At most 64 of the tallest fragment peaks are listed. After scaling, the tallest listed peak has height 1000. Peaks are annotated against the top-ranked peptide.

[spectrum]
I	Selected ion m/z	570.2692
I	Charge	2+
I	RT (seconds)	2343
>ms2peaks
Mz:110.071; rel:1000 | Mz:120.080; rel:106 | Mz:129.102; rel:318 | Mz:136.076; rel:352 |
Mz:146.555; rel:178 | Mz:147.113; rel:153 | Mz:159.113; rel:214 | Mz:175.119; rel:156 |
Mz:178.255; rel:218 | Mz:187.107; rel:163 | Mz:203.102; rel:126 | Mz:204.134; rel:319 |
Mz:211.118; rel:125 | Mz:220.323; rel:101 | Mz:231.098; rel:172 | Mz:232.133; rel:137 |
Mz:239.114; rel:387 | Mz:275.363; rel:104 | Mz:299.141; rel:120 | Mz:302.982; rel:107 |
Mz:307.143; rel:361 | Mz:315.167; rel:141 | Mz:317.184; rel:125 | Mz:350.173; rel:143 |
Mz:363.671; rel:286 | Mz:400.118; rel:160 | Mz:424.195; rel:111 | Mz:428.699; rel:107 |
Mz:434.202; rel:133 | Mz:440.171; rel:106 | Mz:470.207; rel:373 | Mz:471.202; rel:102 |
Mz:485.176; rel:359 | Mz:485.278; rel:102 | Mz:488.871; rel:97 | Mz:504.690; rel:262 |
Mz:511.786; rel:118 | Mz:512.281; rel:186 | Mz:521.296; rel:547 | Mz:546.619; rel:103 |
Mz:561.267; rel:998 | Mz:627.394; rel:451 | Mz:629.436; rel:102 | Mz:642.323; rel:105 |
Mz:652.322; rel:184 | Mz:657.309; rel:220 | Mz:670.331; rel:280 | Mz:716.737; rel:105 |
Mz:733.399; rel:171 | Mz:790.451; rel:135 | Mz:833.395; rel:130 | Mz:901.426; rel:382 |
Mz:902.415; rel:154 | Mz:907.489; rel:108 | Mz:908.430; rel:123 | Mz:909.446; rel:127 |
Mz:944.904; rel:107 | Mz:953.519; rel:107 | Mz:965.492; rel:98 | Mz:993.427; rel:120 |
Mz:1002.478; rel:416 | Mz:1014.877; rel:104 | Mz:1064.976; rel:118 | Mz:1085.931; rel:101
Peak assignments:
mz,ion
147.113,y1+ +K
204.134,y2+ +G
307.143,y3+ +C
470.207,y4+ +Y
901.426,y8+
1002.478,y9+ +T
239.114,b2+ +HT
424.195,b4+ +GQ
670.331,b6+ +FV
833.395,b7+ +Y
993.427,b9+ +CG
129.102,y1-H2O+
187.107,y2-NH3+
652.322,b6-H2O+
211.118,a2+
561.267,parent-H2O++
434.202,internal-TGQF
110.071,imm H
120.080,imm F
136.076,imm Y
Proposed peptides:
- HTGQFVYCGK: secure
Mods: none
Chemical formula: C51H74N14O14S
Calculated mass: 1138.5230 Da
Explained intensity: 48%
Bonds covered: 7 of 9
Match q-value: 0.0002
Source protein: Large ribosomal subunit protein uL2 (RPL8, P62917)
Taxon: Homo sapiens
Stretches of unproven order: G3-Q4, F5-V6

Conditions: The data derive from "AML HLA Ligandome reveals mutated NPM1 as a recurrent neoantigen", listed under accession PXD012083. The sample was sourced from Homo sapiens. Conditions of this sample: clinical group: acute myeloid leukemia; extract: HLA-bound peptides (immunoprecipitation). No protease digestion was performed before the peptides were measured. The method of fragmentation was HCD.